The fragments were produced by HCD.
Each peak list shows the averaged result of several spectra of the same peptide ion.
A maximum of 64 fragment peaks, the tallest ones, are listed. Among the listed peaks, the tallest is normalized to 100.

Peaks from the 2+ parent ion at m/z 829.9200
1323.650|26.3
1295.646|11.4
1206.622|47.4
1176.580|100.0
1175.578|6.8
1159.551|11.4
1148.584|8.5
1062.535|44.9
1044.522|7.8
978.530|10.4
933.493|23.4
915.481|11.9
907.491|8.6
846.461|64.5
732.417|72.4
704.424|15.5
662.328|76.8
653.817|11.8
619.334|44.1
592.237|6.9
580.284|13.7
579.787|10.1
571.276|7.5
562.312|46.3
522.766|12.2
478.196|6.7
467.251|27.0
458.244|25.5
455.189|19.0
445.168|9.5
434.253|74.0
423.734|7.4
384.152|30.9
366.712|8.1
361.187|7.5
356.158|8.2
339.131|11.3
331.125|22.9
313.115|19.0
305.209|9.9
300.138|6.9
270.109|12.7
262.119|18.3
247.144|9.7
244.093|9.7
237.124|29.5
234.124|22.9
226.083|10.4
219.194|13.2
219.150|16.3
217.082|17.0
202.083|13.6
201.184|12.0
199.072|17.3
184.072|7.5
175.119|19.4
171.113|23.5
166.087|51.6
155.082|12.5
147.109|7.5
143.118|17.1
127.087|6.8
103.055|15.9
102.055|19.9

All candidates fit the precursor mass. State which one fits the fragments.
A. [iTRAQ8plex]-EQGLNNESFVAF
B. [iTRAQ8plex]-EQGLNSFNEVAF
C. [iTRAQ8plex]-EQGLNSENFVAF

C, peptide [iTRAQ8plex]-EQGLNSENFVAF. Matched ions (b and y): 9 for A, 9 for B and 11 for C.

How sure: very high, 99%
Assignments: 102.055 -> E immonium, 143.118 -> internal-GL-CO, 166.087 -> y1, 171.113 -> internal-GL, 184.072 -> internal-NS-H2O, 199.072 -> internal-SE-H2O, 202.083 -> internal-NS, 217.082 -> internal-SE, 219.150 -> internal-FV-CO, 226.083 -> internal-EN-H2O, 234.124 -> internal-NF-CO, 237.124 -> y2, 244.093 -> internal-EN, 247.144 -> internal-FV, 262.119 -> internal-NF, 305.209 -> cleaved tag, 313.115 -> internal-NSE-H2O, 331.125 -> internal-NSE, 361.187 -> internal-NFV, 434.253 -> b1, 445.168 -> internal-NSEN, 478.196 -> internal-SENF, 562.312 -> b2, 619.334 -> b3, 704.424 -> a4, 732.417 -> b4, 846.461 -> b5, 915.481 -> b6-H2O, 933.493 -> b6, 1044.522 -> b7-H2O, 1062.535 -> b7, 1148.584 -> a8, 1159.551 -> b8-NH3, 1176.580 -> b8, 1295.646 -> a9, 1323.650 -> b9